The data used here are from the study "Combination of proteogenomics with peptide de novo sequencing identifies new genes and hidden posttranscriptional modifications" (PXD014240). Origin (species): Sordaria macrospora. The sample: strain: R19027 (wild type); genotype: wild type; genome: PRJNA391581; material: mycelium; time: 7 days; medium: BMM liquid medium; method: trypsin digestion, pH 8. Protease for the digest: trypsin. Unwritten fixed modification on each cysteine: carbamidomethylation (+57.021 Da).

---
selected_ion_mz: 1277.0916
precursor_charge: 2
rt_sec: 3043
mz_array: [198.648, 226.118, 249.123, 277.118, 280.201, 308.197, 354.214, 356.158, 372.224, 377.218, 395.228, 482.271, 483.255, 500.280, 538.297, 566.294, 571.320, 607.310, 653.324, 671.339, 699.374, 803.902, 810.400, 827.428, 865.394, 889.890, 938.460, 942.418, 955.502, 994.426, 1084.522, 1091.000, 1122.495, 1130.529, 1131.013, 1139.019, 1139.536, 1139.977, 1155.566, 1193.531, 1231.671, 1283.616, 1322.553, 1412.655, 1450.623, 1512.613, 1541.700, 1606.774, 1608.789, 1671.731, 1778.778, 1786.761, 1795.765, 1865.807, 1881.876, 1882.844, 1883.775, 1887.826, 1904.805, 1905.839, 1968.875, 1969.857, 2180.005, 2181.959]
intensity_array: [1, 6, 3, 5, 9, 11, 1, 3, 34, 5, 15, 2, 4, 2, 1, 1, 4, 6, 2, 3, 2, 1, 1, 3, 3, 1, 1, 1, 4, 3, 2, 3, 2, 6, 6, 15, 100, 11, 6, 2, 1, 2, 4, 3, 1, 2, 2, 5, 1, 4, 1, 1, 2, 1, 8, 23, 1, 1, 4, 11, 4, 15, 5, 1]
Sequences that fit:
#1 EFPPISPDEEEQAEQQQAQPQK (high)
Mods: none
Elemental formula: C109H165N29O42
Calculated mass: 2552.1667 Da
Precursor mass error: +0.8 ppm
Intensity explained: 47%
Protein's organism: Sordaria macrospora
Observed mass: 2552.169 Da
Peaks accounted for:
* 249.123 = a2
* 277.118 = b2
* 308.197 = PPI internal
* 354.214 = y3-H2O
* 356.158 = b3-H2O
* 372.224 = y3
* 395.228 = PPIS internal
* 482.271 = y4-H2O
* 483.255 = y4-NH3
* 500.280 = y4
* 566.294 = b5-H2O
* 571.320 = y5
* 653.324 = b6-H2O
* 671.339 = b6
* 699.374 = y6
* 810.400 = y7-NH3
* 827.428 = y7
* 865.394 = b8-H2O
* 938.460 = y8-NH3
* 955.502 = y8
* 1084.522 = y9
* 1130.529 = y20-NH3++
* 1139.019 = y20++
* 1155.566 = y10
* 1283.616 = y11
* 1412.655 = y12
* 1541.700 = y13
* 1865.807 = y16-NH3
* 1882.844 = y16
* 1969.857 = y17
* 2180.005 = y19
* 2181.959 = b19